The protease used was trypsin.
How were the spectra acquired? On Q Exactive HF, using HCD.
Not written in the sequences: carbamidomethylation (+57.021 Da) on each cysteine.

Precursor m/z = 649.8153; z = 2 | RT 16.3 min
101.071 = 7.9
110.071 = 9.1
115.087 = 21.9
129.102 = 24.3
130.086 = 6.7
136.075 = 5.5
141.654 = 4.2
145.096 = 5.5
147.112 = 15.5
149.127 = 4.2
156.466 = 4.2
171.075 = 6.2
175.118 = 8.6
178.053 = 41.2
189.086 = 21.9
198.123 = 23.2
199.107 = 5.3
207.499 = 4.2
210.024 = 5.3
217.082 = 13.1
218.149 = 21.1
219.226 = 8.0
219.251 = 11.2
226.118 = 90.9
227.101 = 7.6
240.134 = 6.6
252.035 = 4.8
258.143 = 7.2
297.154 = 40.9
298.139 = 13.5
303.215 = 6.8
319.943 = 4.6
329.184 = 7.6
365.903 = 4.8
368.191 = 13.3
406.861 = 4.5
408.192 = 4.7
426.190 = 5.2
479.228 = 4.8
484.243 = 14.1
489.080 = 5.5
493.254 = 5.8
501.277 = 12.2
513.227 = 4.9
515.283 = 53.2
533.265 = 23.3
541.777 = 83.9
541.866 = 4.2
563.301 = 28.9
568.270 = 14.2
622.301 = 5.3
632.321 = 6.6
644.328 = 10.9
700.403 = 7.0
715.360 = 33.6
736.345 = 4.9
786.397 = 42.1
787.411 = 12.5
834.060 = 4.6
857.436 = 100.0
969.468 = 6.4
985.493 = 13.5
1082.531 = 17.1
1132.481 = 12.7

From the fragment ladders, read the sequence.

Precursor at m/z 649.8153 and 2+, hence neutral mass 1297.616 Da.

y series, read from the C-terminus, beginning at water plus a proton (19.018):
y1 147.112: +128.094 = K
y2 218.149: +71.037 = A
y? 515.283: +297.134 = a gap (residues unknown)
y? 644.328: +129.045 = E
y? 715.360: +71.032 = A
y? 786.397: +71.037 = A
y? 857.436: +71.039 = A
y? 985.493: +128.057 = Q
MH+ - last y ion: 313.13 = a gap (residues unknown)

The b ions, taken from the N-terminus, build up from a proton (1.007):
b2 217.082: +216.075 = a gap that fits D + T, or E + S (order open)
b? 513.227: +296.145 = a gap (residues unknown)

Given the precursor mass, the b ion at 217.082 and the y ion at 985.493 break bonds that are 97.06 apart: P

From these steps alone: [216.075]PQAAAE[297.134]AK.

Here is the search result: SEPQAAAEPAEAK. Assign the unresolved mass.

SE weighs 216.075, for the gap of 216.075.
PAE weighs 297.132, for the gap of 297.134.
The whole peptide comes to 1297.615 Da, against 1297.616 measured.

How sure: 99%
Peak identities:
| m/z | ion |
|---|---|
| 101.07 | imm Q |
| 129.10 | y1-H2O |
| 130.09 | y1-NH3 |
| 147.11 | y1 |
| 189.09 | a2 |
| 198.12 | internal PQ-CO |
| 199.11 | internal EP-CO |
| 217.08 | b2 |
| 218.15 | y2 |
| 226.12 | internal PQ |
| 227.10 | internal EP |
| 297.15 | internal PQA |
| 298.14 | internal AEP |
| 329.18 | y3-H2O |
| 368.19 | internal PQAA |
| 484.24 | y10-H2O^2 |
| 493.25 | y10^2 |
| 513.23 | b5 |
| 515.28 | y5 |
| 533.27 | y11-NH3^2 |
| 541.78 | y11^2 |
| 568.27 | internal PQAAAE |
| 644.33 | y6 |
| 715.36 | y7 |
| 786.40 | y8 |
| 857.44 | y9 |
| 985.49 | y10 |